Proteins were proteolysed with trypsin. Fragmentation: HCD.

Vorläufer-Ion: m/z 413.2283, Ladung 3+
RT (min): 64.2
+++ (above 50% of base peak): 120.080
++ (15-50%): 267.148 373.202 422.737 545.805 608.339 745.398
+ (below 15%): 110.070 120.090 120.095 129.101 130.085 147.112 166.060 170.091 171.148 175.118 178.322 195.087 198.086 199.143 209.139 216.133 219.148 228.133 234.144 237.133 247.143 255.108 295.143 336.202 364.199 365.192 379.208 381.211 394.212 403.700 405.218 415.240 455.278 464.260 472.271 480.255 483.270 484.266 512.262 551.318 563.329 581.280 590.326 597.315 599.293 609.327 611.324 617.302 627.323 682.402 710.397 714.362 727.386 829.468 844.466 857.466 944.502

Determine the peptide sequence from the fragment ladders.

Precursor m/z 413.2283 at 3+ works out to 1236.663 Da neutral mass.

y series (read from the C-terminus; start 19.018, water plus a proton):
y1 147.112: +128.094 = K
y2 234.144: +87.032 = S
y3 381.211: +147.067 = F
y5 551.318: +170.107 = a gap (could be A + V, or G + L/I, in either order)
y6 608.339: +57.021 = G
y7 745.398: +137.059 = H
y8 844.466: +99.068 = V
From the last y ion up to MH+: 393.20 = a gap (residues unknown)

b series (read from the N-terminus; start 1.007, a proton):
b2 295.143: +294.136 = maybe F + F
b3 394.212: +99.069 = V
b? 857.466: +463.254 = a gap (residues unknown)
From the last b ion up to MH+ less water: 362.19 = a gap (residues unknown)

Result: [gap 294.136]VVHG[gap 170.107]FSK, incomplete where a mass is shown.

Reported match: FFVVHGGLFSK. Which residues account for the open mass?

FF accounts for the 294.136 gap (calc. 294.137).
GL accounts for the 170.107 gap (calc. 170.106).
Its calculated mass is 1236.666 Da, and the precursor gives 1236.663.

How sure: 99%
Peak annotations: imm(H) at 110.070, imm(F) at 120.080, y1-H2O at 129.101, y1-NH3 at 130.085, y1 at 147.112, int(VV-CO) at 171.148, int(HG) at 195.087, int(VV) at 199.143, int(VH-CO) at 209.139, y2-H2O at 216.133, int(FV-CO) at 219.148, int(GGL) at 228.133, y2 at 234.144, int(VH) at 237.133, int(FV) at 247.143, a2 at 267.148, b2 at 295.143, int(VVH) at 336.202, y7-H2O 2+ at 364.199, int(HGGL) at 365.192, y7 2+ at 373.202, y3 at 381.211, b3 at 394.212, y8 2+ at 422.737, y9 2+ at 472.271, int(FVVH) at 483.270, y10 2+ at 545.805, y5 at 551.318, y6-H2O at 590.326, y6 at 608.339, y7-H2O at 727.386, y7 at 745.398, a8 at 829.468, y8 at 844.466, b8 at 857.466